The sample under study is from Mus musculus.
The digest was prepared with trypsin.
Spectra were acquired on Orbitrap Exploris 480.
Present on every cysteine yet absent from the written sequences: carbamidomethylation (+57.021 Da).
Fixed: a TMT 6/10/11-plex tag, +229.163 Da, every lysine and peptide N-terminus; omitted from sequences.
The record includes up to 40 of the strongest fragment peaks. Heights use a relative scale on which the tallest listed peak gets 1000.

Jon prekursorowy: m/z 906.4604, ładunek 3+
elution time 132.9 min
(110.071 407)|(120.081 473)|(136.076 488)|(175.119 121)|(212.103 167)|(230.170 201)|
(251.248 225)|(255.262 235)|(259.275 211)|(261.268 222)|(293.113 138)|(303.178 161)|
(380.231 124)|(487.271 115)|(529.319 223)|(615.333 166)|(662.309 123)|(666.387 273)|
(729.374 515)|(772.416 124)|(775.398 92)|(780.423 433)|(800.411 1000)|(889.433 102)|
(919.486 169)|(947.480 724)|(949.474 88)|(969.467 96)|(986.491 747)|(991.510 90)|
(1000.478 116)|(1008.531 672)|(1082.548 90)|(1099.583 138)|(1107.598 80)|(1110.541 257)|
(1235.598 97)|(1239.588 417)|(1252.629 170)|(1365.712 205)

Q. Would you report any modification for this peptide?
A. Yes, this peptide has oxidation on H11.

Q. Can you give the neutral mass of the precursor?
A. 2716.359 Da; that is (m/z − 1.00728) times 3.

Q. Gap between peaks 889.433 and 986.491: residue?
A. It works out to 97.058, which fits proline (P) (residue mass 97.053).

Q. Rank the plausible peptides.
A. EQQNAFYEILH(ox)LPNLTEEQR
Reliability: 90%

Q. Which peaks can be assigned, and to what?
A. 800.411 -> b5; 986.491 -> y8; 947.480 -> b6; 729.374 -> b4; 136.076 -> immonium Y; 120.081 -> immonium F; 1239.588 -> b8; 110.071 -> immonium H; 1110.541 -> b7; 1365.712 -> y11; 230.170 -> intact tag; 1252.629 -> y10; 919.486 -> a6; 212.103 -> internal PN; 615.333 -> b3; 303.178 -> y2; 1099.583 -> y9; 293.113 -> internal YE; 772.416 -> a5; 380.231 -> internal ILH(ox); 662.309 -> y5; 175.119 -> y1; 487.271 -> b2; 889.433 -> y7; 1235.598 -> y10-NH3; 969.467 -> y8-NH3; 775.398 -> y6; 1082.548 -> y9-NH3